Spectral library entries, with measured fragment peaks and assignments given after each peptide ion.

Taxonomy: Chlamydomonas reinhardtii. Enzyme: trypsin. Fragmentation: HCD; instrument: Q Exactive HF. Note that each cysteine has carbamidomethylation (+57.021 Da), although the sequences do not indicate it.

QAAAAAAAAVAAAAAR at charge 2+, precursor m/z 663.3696
101.0714   23 [a1] | 104.0536   10 | 109.0291   8 | 110.0716   15 | 113.0602   8 | 120.0810   14 | 129.0545   10 | 129.1023   23 |
130.0861   10 | 131.0708   24 | 133.0432   50 | 133.0607   20 | 136.0759   40 | 145.0495   13 | 147.1019   100 | 147.1129   13 |
149.0809   22 | 154.0978   11 | 155.0811   10 | 158.0927   16 [y1-NH3] | 171.1007   8 | 172.1072   20 [a2] | 173.0556   8 | 175.1190   62 [y1] |
182.0929   9 [b2-H2O] | 183.0643   9 | 186.0868   10 | 187.1440   76 | 190.0820   11 | 194.1289   21 | 200.1027   29 [b2] | 201.0748   8 |
201.1237   24 | 207.1129   23 | 215.1395   12 | 219.0856   8 | 222.1238   14 | 224.8445   9 | 229.1180   12 | 233.1292   11 |
246.1267   34 | 250.1192   24 | 253.1299   9 [b3-H2O] | 254.1131   16 [b3-NH3] | 255.1210   10 | 258.1081   12 | 271.1397   22 [b3] | 274.1204   12 |
284.1612   11 | 285.1552   17 [internal AAAA] | 291.1433   12 | 297.1557   16 | 299.1707   10 | 307.2121   32 | 311.1704   10 | 318.1815   23 |
324.1674   11 [b4-H2O] | 325.1505   26 [b4-NH3] | 335.2073   16 | 342.1760   10 [b4] | 350.1126   10 | 356.1931   11 | 375.1667   14 | 389.2134   8 |
395.2036   8 [b5-H2O] | 396.1859   26 [b5-NH3] | 458.3085   9 | 467.2263   16 [b6-NH3] | 478.2297   24 | 484.2506   8 [b6] | 530.3039   17 [y6] | 589.2945   12 |
591.3130   11 | 629.3716   17 [y7] | 654.3596   10 [precursor-H2O^2] | 693.4009   13 | 700.4099   28 [y8] | 701.4046   15 | 752.3564   18 | 771.4431   39 [y9] |
805.4113   11 | 830.4341   17 | 839.3834   55 | 842.4890   45 [y10] | 843.4816   23 | 909.4393   10 | 913.5168   39 [y11] | 946.5364   12 |
952.4759   27 | 984.5588   30 [y12] | 985.5490   12 | 993.5017   73 | 994.4886   15 | 1029.5430   13 | 1055.5851   14 [y13] | 1072.5061   8 |
1080.5035   7 | 1112.5094   31 | 1113.4944   14 | 1126.6161   21
How sure: 0.99

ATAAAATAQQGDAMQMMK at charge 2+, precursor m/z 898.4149
101.0717   11 [imm(Q)] | 101.5258   9 | 109.0288   13 | 109.2471   8 | 117.3664   9 | 127.0390   20 | 129.1020   21 [y1-H2O] | 130.0865   20 [y1-NH3] |
143.0820   20 [internal AA] | 145.0493   43 | 145.0975   18 [a2] | 147.1012   55 | 147.1128   38 [y1] | 155.0813   39 [b2-H2O] | 163.0598   18 | 165.4124   9 |
173.0918   23 [b2] | 175.1193   20 | 181.0952   10 | 183.0649   15 | 199.1076   13 | 200.1023   12 [internal AQ] | 214.1182   28 [internal AAA] | 214.8817   9 |
216.0966   12 | 219.0864   19 | 224.6809   20 | 226.1187   100 [b3-H2O] | 230.0839   10 | 244.1292   60 [b3] | 244.1651   28 | 252.1332   11 |
257.1229   12 [internal QQ] | 270.1451   18 | 273.1341   10 | 278.1516   17 [y2] | 285.1536   11 [internal AAAA] | 287.1707   15 [a4] | 291.1435   22 | 297.1549   52 [b4-H2O] |
315.1663   71 [b4] | 323.1708   14 | 341.1812   31 | 342.1796   11 | 358.2047   22 [a5] | 368.1914   75 [b5-H2O] | 386.2022   48 [b5] | 398.2045   14 |
409.1918   23 [y3] | 412.2138   15 | 439.2281   29 [b6-H2O] | 457.2403   21 [b6] | 469.2383   35 | 483.1772   13 | 487.2514   14 | 520.2217   15 [y9^2] |
537.2426   12 [y4] | 540.2738   39 [b7-H2O] | 578.2628   11 | 611.3029   14 [b8-H2O] | 642.3201   18 | 668.2937   19 [y5] | 679.3203   11 | 711.3000   13 |
739.3259   35 [y6] | 867.4176   11 [b10-H2O] | 911.3668   38 [y8] | 995.5270   41 | 996.5370   42 | 1022.3896   17 | 1039.4385   21 [y9] | 1150.4655   37 [y10-NH3] |
1167.4795   14 [y10] | 1238.5186   38 [y11] | 1321.7965   14 | 1339.5941   55 [y12] | 1340.5746   16 | 1410.6145   19 [y13] | 1411.5958   19
How sure: 0.99

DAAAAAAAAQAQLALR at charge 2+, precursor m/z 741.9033
101.0716   44 [imm(Q)] | 102.0553   21 | 109.0287   15 | 110.0717   88 | 115.0873   18 | 120.0813   42 | 127.0393   17 | 129.1021   43 |
130.0865   16 | 136.0757   65 | 143.0813   24 | 145.0496   15 | 147.1015   80 | 147.1128   23 | 155.0814   18 | 157.0970   17 |
159.0767   23 [a2] | 159.0918   34 | 167.0810   16 | 169.0969   35 | 169.1331   16 | 173.1284   20 | 175.1191   87 [y1] | 180.1020   24 |
183.0641   15 | 183.1495   15 | 185.0928   34 | 187.0725   43 [b2] | 187.1440   30 | 197.1285   17 | 199.1807   33 | 201.1240   47 |
207.1128   20 | 211.1434   21 | 214.1186   41 [internal AAA] | 215.1387   54 | 216.0978   27 | 226.1188   17 | 227.1751   20 | 235.1071   52 |
238.1191   15 | 240.0981   15 [b3-H2O] | 240.1337   16 | 243.1093   16 | 243.1343   24 | 244.1657   22 | 256.1303   17 | 258.1084   100 [b3] |
272.1718   24 | 275.1028   15 | 280.1650   15 | 284.1222   16 | 285.1556   30 [internal AAAA] | 287.1350   17 | 288.2020   15 [y2] | 297.1565   16 |
298.1760   19 | 299.0618   25 | 299.1712   19 | 300.1560   14 | 311.1344   20 [b4-H2O] | 311.1700   17 | 329.1456   58 [b4] | 332.1612   21 |
341.2169   17 | 355.1611   26 | 356.1958   16 | 382.1737   21 [b5-H2O] | 400.1821   46 [b5] | 402.1607   25 | 426.2002   15 | 453.2115   17 [b6-H2O] |
471.2172   44 [b6] | 472.3268   15 [y4] | 516.2473   16 | 522.2656   22 | 524.7755   15 | 542.2558   37 [b7] | 651.8177   25 | 671.4175   20 [y6] |
734.3632   15 | 779.3633   17 | 799.4868   39 [y7] | 805.4068   16 | 805.9136   18 | 809.4109   29 | 850.4277   16 | 870.5127   58 [y8] |
878.4333   19 | 880.4493   46 | 890.4006   16 | 919.4863   20 | 920.4741   17 | 941.5507   83 [y9] | 946.4832   14 | 1012.5868   71 [y10] |
1080.5603   20 | 1083.6293   69 [y11] | 1154.6421   36 | 1177.6166   36
How sure: 0.99

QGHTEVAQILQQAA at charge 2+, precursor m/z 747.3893
101.0715   56 [a1] | 110.0714   34 [imm(H)] | 112.0761   11 | 120.0804   13 | 129.0661   16 | 129.1025   33 | 130.0864   72 | 136.0757   15 |
146.0929   19 | 147.1015   33 | 147.1128   18 | 157.0970   35 | 159.0765   16 | 159.0916   18 | 161.0919   25 [y2] | 169.1335   11 |
175.1069   74 | 175.1181   12 | 183.0781   10 | 185.0927   35 | 185.1290   11 | 186.1231   17 | 197.1291   15 | 199.1803   10 |
200.1034   35 | 203.1033   49 | 204.1340   62 | 214.1547   16 | 217.0823   10 | 225.0983   12 | 239.1129   19 | 240.0975   32 |
242.0768   15 | 242.1498   71 | 248.1385   10 | 257.1227   33 | 271.1402   47 [y3-H2O] | 272.1248   15 [y3-NH3] | 289.1504   25 [y3] | 291.1678   33 |
300.1192   29 | 301.1864   13 | 311.1348   24 | 313.1144   21 | 319.1609   30 | 328.1591   12 [internal QQA] | 331.1277   19 | 332.1929   11 |
353.1817   10 | 362.1747   11 [b7^2] | 370.2083   22 [internal LQQ] | 375.1499   12 | 399.1984   30 [y4-H2O] | 406.1929   59 | 417.2040   16 [y4] | 426.2061   72 [b8^2] |
481.2532   13 | 482.7455   29 [b9^2] | 497.2025   31 | 508.2662   11 | 509.2510   14 | 515.2072   29 | 535.2263   11 [b5-H2O] | 536.2096   19 [b5-NH3] |
553.2364   12 [b5] | 592.2700   19 | 635.2776   24 [b6-NH3] | 649.2947   46 | 652.3049   30 [b6] | 689.8734   22 | 690.3820   38 | 690.8704   31 |
698.8854   13 | 706.3210   18 [b7-NH3] | 718.3161   11 | 723.3389   28 [b7] | 736.3277   100 | 833.3873   19 [b8-H2O] | 834.3802   33 [b8-NH3] | 849.4080   98 |
851.4042   98 [b8] | 853.3975   10 | 871.4805   56 | 872.4733   30 | 873.4614   14 | 936.4775   11 | 946.4684   16 [b9-H2O] | 947.4542   19 [b9-NH3] |
961.4913   10 | 962.4978   53 | 963.4860   18 | 964.4819   64 [b9] | 1033.5322   36 | 1059.5697   14 | 1060.5465   15 [b10-NH3] | 1077.5728   32 [b10] |
1078.5573   18 | 1120.5516   19 | 1177.5720   17 | 1292.6022   28
How sure: 0.99

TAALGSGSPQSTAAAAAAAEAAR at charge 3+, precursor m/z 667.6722
101.0715   12 [imm(Q)] | 110.0718   17 | 115.0869   18 | 129.1021   20 | 130.0656   9 | 130.0865   7 | 136.0758   100 | 143.0815   21 |
145.0977   32 [a2] | 147.1018   24 | 147.1129   15 | 149.0449   10 | 153.0658   8 | 155.0823   10 [b2-H2O] | 157.1339   10 | 158.0916   11 [y1-NH3] |
159.0917   30 | 167.0556   18 | 173.0921   56 [b2] | 175.1191   35 [y1] | 185.1287   8 | 189.0870   8 | 192.1016   43 | 199.1072   12 |
202.0861   10 | 213.1240   11 | 214.1190   15 [internal AAA] | 225.0431   16 | 226.1185   44 [b3-H2O] | 237.1233   52 | 239.0953   23 | 244.1293   77 [b3] |
244.1661   8 | 246.1243   15 | 247.1078   28 | 257.1613   13 | 258.1441   11 [internal LGS] | 265.1187   20 | 274.1185   9 | 275.1692   15 |
285.0105   9 | 299.0638   10 | 300.1660   9 [y3-NH3] | 313.1507   14 [internal SPQ] | 315.1421   9 | 317.1921   21 [y3] | 329.2166   7 [a4] | 334.1400   19 |
341.0195   8 | 355.0696   24 | 357.2124   20 [b4] | 359.0286   90 | 360.1480   7 | 361.0258   21 | 375.2053   12 | 378.1751   8 |
388.1837   8 [internal QSTA] | 396.1860   10 | 417.6938   8 | 429.0854   10 | 435.7163   8 | 446.2349   21 [y4] | 461.2509   14 | 470.2267   7 |
511.7463   20 | 517.2735   63 [y5] | 520.7551   21 | 532.2419   8 | 556.2717   37 [internal PQSTAA] | 565.7746   11 | 576.2693   8 | 588.3103   61 [y6] |
600.7926   13 | 606.2888   12 | 627.3068   13 [b8-H2O] | 645.3183   16 [b8] | 659.3469   76 [y7] | 678.8467   10 [y15^2] | 728.8489   7 | 730.3813   55 [y8] |
737.3211   18 | 739.3383   11 | 749.3518   8 | 796.3585   46 | 801.4135   52 [y9] | 834.3850   32 | 835.4014   9 | 872.4609   42 [y10] |
873.4528   25 | 921.4134   12 | 943.4811   12 [y11] | 944.4929   15 | 982.4493   14 | 1012.5067   8 | 1044.5408   8 [y12] | 1069.4772   30 |
1070.4614   19 | 1131.5685   12 [y13] | 1170.5060   9 | 1801.1084   8
How sure: 0.99